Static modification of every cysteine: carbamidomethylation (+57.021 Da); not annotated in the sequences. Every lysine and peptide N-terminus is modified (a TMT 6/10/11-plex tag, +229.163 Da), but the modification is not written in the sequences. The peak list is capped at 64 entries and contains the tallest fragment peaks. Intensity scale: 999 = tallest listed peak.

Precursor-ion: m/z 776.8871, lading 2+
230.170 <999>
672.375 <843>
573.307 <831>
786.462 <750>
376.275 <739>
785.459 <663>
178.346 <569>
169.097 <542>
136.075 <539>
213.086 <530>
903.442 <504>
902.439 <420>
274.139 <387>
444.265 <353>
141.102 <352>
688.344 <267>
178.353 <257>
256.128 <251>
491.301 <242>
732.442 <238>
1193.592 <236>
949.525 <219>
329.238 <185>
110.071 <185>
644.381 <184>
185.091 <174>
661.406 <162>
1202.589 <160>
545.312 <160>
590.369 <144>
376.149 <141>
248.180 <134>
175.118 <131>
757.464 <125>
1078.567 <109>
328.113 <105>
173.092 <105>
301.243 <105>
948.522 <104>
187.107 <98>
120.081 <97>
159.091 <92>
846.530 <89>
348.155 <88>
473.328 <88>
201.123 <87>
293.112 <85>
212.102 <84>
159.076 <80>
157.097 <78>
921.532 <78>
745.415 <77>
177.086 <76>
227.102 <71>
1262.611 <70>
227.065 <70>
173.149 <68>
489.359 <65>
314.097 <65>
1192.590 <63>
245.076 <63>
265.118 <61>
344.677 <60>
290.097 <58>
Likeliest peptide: VDEVLYEDSPAS
Reliability: probable
Other contenders: none found
Modifications: only the fixed ones | Molecular formula: C65[13C]4H106N13[15N]O26 | Precursor mass error: +5.7 ppm | Bond coverage: 9 of 11 | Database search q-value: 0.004 | Precursor neutral mass: 1551.760 Da | Order taken from the database: E7-D8, A11-S12
Fragment annotation:
m/z 136.075: Imm-Y
m/z 159.076: y2-H2O+
m/z 177.086: y2+
m/z 230.170: cleaved tag
m/z 256.128: y3-H2O+
m/z 274.139: y3+
m/z 301.243: a1+
m/z 329.238: b1+
m/z 444.265: b2+
m/z 545.312: a3+
m/z 573.307: b3+
m/z 644.381: a4+
m/z 672.375: b4+
m/z 757.464: a5+
m/z 785.459: b5+
m/z 948.522: b6+
m/z 1192.590: b8+

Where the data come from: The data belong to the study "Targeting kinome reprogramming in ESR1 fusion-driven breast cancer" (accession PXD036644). The study's record names Homo sapiens and Mus musculus. The sample: material: patient-derived xenograft tumor; clinical group: ER-positive breast cancer; fraction: 05. Protein digestion was performed with trypsin. Precursors were fragmented using HCD; instrument: LTQ Orbitrap.